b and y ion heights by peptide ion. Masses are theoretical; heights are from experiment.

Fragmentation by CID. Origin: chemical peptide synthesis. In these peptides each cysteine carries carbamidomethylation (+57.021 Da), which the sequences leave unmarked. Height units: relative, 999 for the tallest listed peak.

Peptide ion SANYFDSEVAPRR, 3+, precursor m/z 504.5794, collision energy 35
159.076 (40) b2, 250.159 (20) y4++,
273.119 (20) b3, 407.730 (50) y7++,
436.183 (60) b4, 465.244 (80) y8++,
499.310 (110) y4, 538.778 (420) y9++,
620.309 (260) y10++, 669.310 (170) b12++,
677.331 (999) y11++, 712.849 (20) y12++,
785.310 (20) b7

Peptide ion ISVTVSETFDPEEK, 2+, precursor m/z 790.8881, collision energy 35
276.155 (40) y2, 401.239 (40) b4,
500.308 (90) b5, 502.251 (569) y4,
587.340 (20) b6, 617.278 (360) y5,
641.296 (10) y11++, 690.830 (90) y12++,
716.383 (50) b7, 734.346 (20) y13++,
764.346 (310) y6, 817.430 (20) b8,
865.394 (370) y7, 964.499 (40) b9,
994.436 (190) y8, 1079.526 (420) b10,
1081.468 (999) y9, 1180.537 (180) y10,
1281.584 (180) y11, 1305.621 (30) b12,
1380.653 (30) y12, 1434.663 (50) b13,
1467.685 (10) y13

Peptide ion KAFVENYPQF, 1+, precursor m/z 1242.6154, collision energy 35
391.198 (50) y3, 446.276 (20) b4,
554.261 (40) y4, 575.319 (80) b5,
689.362 (50) b6, 852.425 (999) b7,
896.415 (10) y7, 949.478 (50) b8,
1043.483 (20) y8, 1077.536 (200) b9,
1114.520 (10) y9

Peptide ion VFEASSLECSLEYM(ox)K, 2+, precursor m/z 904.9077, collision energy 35
294.148 (90) y2, 376.187 (90) b3,
447.224 (100) b4, 457.212 (589) y3,
534.256 (60) b5, 586.254 (769) y4,
621.288 (60) b6, 699.338 (240) y5,
717.318 (140) y12++, 734.372 (140) b7,
781.839 (260) y13++, 786.370 (390) y6,
855.373 (50) y14++, 863.415 (280) b8,
946.401 (719) y7, 1023.445 (140) b9,
1075.443 (999) y8, 1110.477 (80) b10,
1188.527 (420) y9, 1223.561 (300) b11,
1275.560 (450) y10, 1352.604 (430) b12,
1362.592 (390) y11, 1433.629 (240) y12,
1515.667 (90) b13, 1562.671 (70) y13,
1662.703 (110) b14

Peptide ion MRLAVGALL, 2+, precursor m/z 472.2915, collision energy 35
245.186 (220) y2, 288.149 (30) b2,
316.223 (10) y3, 350.202 (160) b7++,
373.245 (90) y4, 401.233 (30) b3,
406.744 (999) b8++, 571.338 (210) b5,
628.360 (60) b6, 656.434 (30) y7,
699.397 (599) b7, 812.535 (500) y8

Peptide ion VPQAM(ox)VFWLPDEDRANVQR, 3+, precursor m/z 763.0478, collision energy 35
372.217 (111) y6++, 396.224 (37) b4,
429.731 (111) y7++, 494.252 (222) y8++,
543.260 (111) b5, 600.292 (444) y10++,
642.328 (74) b6, 656.834 (444) y11++,
743.427 (74) y6, 749.873 (518) y12++,
789.396 (37) b7, 823.408 (851) y13++,
872.942 (555) y14++, 946.460 (444) y15++,
975.476 (37) b8, 981.978 (999) y16++,
1046.007 (555) y17++, 1088.560 (74) b9,
1094.534 (111) y18++

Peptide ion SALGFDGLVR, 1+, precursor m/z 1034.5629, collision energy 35
444.293 (999) y4, 559.320 (50) y5,
591.277 (20) b6, 648.299 (10) b7,
761.383 (30) b8, 763.410 (40) y7,
860.451 (20) b9, 876.494 (70) y8,
947.531 (10) y9

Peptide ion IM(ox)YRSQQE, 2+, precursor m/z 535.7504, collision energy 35
261.127 (220) b2, 276.119 (100) y2,
398.195 (60) b6++, 404.178 (20) y3,
405.691 (140) y6++, 424.190 (50) b3,
462.224 (999) b7++, 479.208 (120) y7++,
491.210 (70) y4, 580.291 (140) b4,
647.311 (80) y5, 667.323 (50) b5,
795.382 (400) b6, 810.374 (689) y6,
923.440 (140) b7, 957.409 (70) y7

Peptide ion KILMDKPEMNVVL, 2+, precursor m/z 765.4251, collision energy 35
242.186 (30) b2, 355.270 (40) b3,
486.311 (80) b4, 543.788 (30) b9++,
600.809 (60) b10++, 601.338 (180) b5,
644.836 (10) y11++, 650.344 (280) b11++,
699.878 (999) b12++, 701.378 (40) y12++,
729.433 (130) b6, 801.417 (60) y7,
929.512 (70) y8, 955.528 (40) b8,
1044.539 (90) y9, 1086.569 (60) b9,
1175.580 (40) y10, 1200.612 (50) b10,
1288.664 (80) y11, 1299.680 (30) b11,
1401.748 (40) y12

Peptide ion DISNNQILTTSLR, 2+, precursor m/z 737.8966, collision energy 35
229.118 (20) b2, 288.203 (40) y2,
316.150 (20) b3, 375.235 (220) y3,
476.283 (330) y4, 523.304 (30) y9++,
544.236 (50) b5, 577.330 (609) y5,
580.325 (40) y10++, 623.841 (999) y11++,
672.295 (180) b6, 680.383 (30) y12++,
690.414 (639) y6, 785.379 (220) b7,
803.499 (330) y7, 898.463 (240) b8,
931.557 (120) y8, 999.511 (100) b9,
1045.600 (130) y9, 1100.558 (100) b10,
1159.643 (60) y10, 1187.590 (30) b11,
1246.675 (130) y11, 1300.674 (30) b12